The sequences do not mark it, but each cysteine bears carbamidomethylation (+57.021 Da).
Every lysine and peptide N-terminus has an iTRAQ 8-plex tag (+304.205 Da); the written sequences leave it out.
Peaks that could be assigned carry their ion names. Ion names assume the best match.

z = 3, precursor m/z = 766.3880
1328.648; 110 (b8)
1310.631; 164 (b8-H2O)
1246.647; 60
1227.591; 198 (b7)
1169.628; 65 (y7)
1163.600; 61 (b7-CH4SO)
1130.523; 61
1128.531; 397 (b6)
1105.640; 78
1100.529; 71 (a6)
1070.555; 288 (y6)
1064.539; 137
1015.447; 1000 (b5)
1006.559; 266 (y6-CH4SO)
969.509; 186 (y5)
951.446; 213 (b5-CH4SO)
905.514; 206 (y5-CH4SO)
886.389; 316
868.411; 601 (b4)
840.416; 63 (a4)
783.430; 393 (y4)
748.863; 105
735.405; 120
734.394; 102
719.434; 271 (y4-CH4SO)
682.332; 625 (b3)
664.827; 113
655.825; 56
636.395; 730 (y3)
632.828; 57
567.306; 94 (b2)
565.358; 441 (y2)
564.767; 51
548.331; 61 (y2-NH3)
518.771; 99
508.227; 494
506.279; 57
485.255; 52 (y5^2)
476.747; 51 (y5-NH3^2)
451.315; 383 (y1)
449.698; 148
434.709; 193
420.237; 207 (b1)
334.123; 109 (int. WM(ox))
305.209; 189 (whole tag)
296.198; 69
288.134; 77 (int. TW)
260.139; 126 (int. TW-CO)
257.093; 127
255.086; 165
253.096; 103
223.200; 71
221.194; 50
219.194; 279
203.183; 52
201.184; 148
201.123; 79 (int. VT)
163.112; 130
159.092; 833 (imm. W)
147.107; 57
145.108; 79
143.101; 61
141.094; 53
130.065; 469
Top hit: DFDWM(ox)IVTWM(ox)ANK, high
Calculated mass: 2296.1482 Da
Share of listed intensity explained: 67%
Backbone bonds with an ion: 12 of 12
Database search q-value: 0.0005
Source protein: Heat shock protein Hsp70 (HSP70F, B7GE61)
Position in protein: 255-267
Organism: Phaeodactylum tricornutum
Observed mass: 2296.142 Da
Stretches of unproven order: none

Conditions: Source organism: Phaeodactylum tricornutum. Protease used: trypsin. Recorded on LTQ Orbitrap Velos.